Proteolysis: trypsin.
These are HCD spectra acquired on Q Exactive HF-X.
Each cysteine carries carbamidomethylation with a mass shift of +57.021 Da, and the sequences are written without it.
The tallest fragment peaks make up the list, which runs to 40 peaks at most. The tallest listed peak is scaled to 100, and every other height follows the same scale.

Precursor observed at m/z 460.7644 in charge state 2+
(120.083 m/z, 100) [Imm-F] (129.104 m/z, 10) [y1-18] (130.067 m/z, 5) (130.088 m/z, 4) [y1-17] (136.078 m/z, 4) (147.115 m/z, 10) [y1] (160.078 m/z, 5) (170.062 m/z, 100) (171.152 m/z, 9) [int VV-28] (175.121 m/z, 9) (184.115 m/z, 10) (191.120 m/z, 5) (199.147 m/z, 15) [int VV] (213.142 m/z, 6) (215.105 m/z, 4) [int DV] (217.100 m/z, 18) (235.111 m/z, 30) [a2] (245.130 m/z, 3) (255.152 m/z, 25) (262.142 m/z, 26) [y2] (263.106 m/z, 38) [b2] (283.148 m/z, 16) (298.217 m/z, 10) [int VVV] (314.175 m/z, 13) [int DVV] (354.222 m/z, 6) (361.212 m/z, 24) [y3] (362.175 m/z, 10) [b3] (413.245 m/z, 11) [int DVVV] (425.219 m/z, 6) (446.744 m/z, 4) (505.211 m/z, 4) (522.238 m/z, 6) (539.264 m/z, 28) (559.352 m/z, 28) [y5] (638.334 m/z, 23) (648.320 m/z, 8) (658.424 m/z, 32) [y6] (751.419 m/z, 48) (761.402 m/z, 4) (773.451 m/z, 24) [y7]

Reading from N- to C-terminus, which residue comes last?
K, that is, lysine.

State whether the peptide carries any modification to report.
No, there is none to report.

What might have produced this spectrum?
1. FDVVVVDK	0.99

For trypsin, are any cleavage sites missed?
No.